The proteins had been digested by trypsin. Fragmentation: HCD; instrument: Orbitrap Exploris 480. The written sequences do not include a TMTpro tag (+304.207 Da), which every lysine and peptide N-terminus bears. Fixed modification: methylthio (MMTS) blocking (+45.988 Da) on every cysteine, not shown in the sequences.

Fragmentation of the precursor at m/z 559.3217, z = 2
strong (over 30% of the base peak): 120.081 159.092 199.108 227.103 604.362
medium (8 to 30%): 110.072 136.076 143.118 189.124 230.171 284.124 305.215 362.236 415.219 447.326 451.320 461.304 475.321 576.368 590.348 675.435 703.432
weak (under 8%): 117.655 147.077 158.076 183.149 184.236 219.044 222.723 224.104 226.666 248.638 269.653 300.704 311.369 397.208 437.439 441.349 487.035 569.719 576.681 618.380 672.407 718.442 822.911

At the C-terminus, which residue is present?
That is leucine or isoleucine (L/I).

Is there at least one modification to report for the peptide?
No, nothing to report.

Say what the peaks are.
mz,ion
189.124,y2 +GL
415.219,y4 +PE
362.236,b1 +G
475.321,b2 +L
604.362,b3 +E
703.432,b4 +V
397.208,y4-H2O
447.326,a2
576.368,a3
675.435,a4
284.124,int PEG
305.215,cleaved tag

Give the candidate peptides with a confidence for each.
GLEVPEGL, probability 95%

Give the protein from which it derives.
SPRY domain-containing protein 4 (SPRYD4, Q8WW59), residues 200 to 207.